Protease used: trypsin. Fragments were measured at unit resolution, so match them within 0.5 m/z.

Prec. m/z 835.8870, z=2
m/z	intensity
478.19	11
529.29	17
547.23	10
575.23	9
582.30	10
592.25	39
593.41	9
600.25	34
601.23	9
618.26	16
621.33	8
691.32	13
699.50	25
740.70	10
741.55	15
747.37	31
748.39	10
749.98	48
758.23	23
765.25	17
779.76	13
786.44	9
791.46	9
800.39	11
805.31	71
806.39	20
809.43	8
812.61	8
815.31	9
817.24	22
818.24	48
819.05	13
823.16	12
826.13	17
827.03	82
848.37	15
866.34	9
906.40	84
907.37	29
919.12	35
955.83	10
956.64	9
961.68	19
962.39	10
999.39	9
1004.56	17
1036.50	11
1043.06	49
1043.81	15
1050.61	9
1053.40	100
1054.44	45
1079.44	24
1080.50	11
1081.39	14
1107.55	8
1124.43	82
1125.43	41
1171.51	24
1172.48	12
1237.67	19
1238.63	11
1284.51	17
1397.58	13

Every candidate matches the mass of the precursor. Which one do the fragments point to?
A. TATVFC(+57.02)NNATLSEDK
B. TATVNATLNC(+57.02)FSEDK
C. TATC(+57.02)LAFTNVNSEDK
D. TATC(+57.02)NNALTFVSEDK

TATC(+57.02)LAFTNVNSEDK, candidate C. b and y ions that find a matching peak: 5 for A, 4 for B, 16 for C and 5 for D.

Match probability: 99%
Labelled peaks:
- y9, 1053.40
- y8, 906.40
- y10, 1124.43
- precursor-H2O^2, 827.03
- y7, 805.31
- y13^2, 749.98
- y9 M+1, 1054.44
- y10 M+1, 1125.43
- y5, 592.25
- b6-H2O, 600.25
- b7-H2O, 747.37
- y8 M+1, 907.37
- y12^2, 699.50
- b10, 1079.44
- y7 M+1, 806.39
- y11, 1237.67
- b5-H2O, 529.29
- b7, 765.25
- b6, 618.26
- b8-H2O, 848.37
- y6, 691.32
- y12, 1397.58
- y4, 478.19
- y11 M+1, 1238.63
- b10 M+1, 1080.50
- b7-H2O M+1, 748.39
- b5, 547.23
- b9-H2O, 962.39
- b6-H2O M+1, 601.23
- y5 M+1, 593.41
- b8, 866.34